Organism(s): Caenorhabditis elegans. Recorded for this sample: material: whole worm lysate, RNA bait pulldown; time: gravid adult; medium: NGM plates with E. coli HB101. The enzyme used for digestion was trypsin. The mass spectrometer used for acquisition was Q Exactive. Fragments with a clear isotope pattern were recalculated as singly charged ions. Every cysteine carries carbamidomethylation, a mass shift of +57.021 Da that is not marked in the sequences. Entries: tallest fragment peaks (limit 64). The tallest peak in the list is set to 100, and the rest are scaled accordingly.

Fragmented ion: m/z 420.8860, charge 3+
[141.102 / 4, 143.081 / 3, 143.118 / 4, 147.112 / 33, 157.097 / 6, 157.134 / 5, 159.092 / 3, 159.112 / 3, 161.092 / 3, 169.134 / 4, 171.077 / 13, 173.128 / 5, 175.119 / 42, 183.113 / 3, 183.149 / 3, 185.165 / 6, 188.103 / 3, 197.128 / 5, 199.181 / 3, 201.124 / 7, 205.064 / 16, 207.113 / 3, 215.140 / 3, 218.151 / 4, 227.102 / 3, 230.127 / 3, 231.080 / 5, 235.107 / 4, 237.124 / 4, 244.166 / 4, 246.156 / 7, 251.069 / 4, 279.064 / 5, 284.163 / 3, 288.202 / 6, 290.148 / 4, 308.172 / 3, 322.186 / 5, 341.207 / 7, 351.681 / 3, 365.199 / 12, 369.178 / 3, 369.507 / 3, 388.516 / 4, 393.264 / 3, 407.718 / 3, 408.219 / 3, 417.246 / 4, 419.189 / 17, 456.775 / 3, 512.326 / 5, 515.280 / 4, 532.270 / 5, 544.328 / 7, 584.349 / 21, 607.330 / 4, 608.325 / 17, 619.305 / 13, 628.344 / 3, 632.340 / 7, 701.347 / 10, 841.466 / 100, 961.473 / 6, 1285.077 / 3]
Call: SKPESLSLEDR
Confidence: 99%
Modifications: none
Formula: C52H89N15O21
Share of listed intensity explained: 17%
Bonds covered: 6 of 10
Protein: Protein VAC14 homolog (vacl-14, Q21225)
Position in protein: 248-258
Organism: Caenorhabditis elegans
Observed mass: 1259.636 Da
Ion assignments:
| m/z | ion |
|---|---|
| 157.10 | b3++ |
| 175.12 | y1+ |
| 290.15 | y2+ |
| 419.19 | y3+ |
| 532.27 | y4+ |
| 619.31 | y5+ |